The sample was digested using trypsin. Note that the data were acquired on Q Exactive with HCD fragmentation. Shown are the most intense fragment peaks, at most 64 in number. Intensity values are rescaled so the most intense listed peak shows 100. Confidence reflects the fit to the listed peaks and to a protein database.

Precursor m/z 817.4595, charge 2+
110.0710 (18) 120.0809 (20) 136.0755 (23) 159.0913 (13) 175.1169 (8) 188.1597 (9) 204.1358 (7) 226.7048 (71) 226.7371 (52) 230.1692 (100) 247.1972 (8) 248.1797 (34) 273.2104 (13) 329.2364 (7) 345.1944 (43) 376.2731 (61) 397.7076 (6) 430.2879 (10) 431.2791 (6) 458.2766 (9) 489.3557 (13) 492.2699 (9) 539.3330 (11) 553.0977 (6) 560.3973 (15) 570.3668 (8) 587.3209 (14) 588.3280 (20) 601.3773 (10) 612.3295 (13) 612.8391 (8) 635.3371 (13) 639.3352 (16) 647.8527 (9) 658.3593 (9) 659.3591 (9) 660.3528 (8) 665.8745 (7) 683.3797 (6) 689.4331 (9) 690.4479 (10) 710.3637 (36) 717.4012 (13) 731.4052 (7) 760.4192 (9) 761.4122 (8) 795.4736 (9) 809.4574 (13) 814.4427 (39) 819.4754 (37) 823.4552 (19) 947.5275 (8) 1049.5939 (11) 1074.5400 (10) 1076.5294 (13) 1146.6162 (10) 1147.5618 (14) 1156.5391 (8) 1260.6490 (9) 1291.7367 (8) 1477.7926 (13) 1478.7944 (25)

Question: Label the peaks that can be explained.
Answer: 376.2731 (y1) | 489.3557 (y2) | 560.3973 (y3) | 689.4331 (y4) | 345.1944 (b1) | 458.2766 (b2) | 587.3209 (b3) | 658.3593 (b4) | 430.2879 (a2) | 159.0913 (W immonium) | 230.1692 (tag ion)

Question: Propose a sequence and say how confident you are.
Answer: [+229.1629]-DIEATWEALK[+229.1629]
Confidence: secure
Alternative assignments: -

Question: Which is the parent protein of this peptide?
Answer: Methylthioalkylmalate synthase 1, chloroplastic (MAM1, Q9FG67), residues 169 to 178; it is shared, with other genes numbering 8.

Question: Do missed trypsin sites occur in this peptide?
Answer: There are none.